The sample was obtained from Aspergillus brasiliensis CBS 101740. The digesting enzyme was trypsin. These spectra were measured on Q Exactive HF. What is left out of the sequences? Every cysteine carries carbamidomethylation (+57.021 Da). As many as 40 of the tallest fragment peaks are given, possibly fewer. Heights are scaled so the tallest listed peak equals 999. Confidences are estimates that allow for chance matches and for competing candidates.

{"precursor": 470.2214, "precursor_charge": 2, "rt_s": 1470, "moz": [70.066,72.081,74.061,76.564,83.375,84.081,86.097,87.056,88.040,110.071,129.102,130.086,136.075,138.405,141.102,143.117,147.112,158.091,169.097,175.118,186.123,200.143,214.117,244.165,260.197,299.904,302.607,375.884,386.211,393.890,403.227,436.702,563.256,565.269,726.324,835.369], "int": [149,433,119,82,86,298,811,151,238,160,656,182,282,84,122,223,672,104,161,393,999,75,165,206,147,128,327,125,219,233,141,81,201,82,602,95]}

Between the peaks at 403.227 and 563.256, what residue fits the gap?
The gap is 160.029, which matches cysteine (C) with carbamidomethylation, residue mass 160.031.

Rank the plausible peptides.
NVYCLDR
Assignment confidence: fairly high, 95%

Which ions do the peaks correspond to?
a2: 186.12
immonium L/I: 86.10
y5: 726.32
immonium V: 72.08
y1: 175.12
immonium Y: 136.08
immonium D: 88.04
y4: 563.26
b2: 214.12
a1: 87.06
y3: 403.23
y1-NH3: 158.09

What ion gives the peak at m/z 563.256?
m/z 563.256 = y4; the last 4 residues (CLDR), charge 1+.

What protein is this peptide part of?
Coatomer subunit alpha (ASPBRDRAFT_196184, A0A1L9UK38), residues 589 to 595.

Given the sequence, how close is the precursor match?
Against the calculated m/z of 470.2213, the error is +0.3 ppm.

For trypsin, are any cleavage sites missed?
None present.